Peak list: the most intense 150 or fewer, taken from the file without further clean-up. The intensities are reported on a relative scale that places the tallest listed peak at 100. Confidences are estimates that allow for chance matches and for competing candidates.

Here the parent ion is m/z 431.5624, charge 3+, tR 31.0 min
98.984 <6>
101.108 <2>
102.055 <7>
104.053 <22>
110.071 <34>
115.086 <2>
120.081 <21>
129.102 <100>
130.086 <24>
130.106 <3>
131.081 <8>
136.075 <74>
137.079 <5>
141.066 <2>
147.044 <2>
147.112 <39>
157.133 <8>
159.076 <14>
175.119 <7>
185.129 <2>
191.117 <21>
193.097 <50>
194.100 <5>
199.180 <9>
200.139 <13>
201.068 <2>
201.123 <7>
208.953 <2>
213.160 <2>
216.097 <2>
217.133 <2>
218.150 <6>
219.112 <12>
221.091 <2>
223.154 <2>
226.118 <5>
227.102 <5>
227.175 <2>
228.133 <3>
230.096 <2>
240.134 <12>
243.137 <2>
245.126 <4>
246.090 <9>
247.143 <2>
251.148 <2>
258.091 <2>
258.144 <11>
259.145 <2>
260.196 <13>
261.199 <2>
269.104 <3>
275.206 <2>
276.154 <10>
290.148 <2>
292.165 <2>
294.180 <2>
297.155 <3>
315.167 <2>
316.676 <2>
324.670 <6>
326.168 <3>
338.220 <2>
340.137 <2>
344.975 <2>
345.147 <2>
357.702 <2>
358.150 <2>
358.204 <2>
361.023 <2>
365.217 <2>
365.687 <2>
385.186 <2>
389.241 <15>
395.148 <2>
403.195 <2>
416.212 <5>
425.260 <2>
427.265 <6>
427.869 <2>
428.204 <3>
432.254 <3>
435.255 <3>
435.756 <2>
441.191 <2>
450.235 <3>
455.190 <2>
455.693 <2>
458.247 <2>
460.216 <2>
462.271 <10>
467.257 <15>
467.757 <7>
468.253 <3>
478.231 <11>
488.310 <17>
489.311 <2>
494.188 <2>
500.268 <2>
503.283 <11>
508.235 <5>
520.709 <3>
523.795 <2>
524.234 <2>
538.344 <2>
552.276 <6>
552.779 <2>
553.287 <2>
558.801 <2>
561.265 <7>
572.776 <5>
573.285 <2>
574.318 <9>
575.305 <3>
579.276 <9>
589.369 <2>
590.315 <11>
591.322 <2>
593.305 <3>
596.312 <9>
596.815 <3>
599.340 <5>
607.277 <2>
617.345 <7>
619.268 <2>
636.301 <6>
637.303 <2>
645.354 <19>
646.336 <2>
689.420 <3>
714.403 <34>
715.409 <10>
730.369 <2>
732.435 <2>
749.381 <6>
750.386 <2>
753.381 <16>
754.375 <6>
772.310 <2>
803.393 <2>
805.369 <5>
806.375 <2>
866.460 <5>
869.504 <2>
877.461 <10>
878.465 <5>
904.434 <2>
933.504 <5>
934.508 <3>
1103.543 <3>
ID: TGEKYPEVLEK (prob. 99%)
Error: -0.5 ppm; Explained intensity: 46%; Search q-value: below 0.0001; Source protein: Prolyl endopeptidase (A0A7M7LLY6); Residues the ladder does not order: none
Fragment assignments: 147.112 = y1; 276.154 = y2; 389.241 = y3; 488.310 = y4; 617.345 = y5; 714.403 = y6; 357.702 = y6++; 877.461 = y7; 503.283 = y8++; 596.312 = y10++; 159.076 = b2; 416.212 = b4; 579.276 = b5; 805.369 = b7; 403.195 = b7++; 904.434 = b8; 129.102 = y1-H2O; 130.086 = y1-NH3; 258.144 = y2-H2O; 599.340 = y5-H2O; 558.801 = y9-H2O++; 141.066 = b2-H2O; 561.265 = b5-H2O; 500.268 = b9-H2O++; 131.081 = a2; 297.155 = internal-GEK-H2O; 315.167 = internal-GEK; 326.168 = internal-PEV; 478.231 = internal-GEKY; 101.108 = Imm-K; 102.055 = Imm-E; 136.075 = Imm-Y; 130.106 = y1-H2O 13C; 137.079 = Imm-Y 13C; 259.145 = y2-H2O 13C; 358.204 = y6++ 13C; 489.311 = y4 13C; 596.815 = y10++ 13C; 715.409 = y6 13C; 806.375 = b7 13C; 878.465 = y7 13C

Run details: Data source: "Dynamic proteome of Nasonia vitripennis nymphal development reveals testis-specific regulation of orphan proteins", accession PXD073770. The analysed material came from Nasonia vitripennis. The protein sample was treated with trypsin for digestion. Tandem mass spectra were obtained on Q Exactive HF.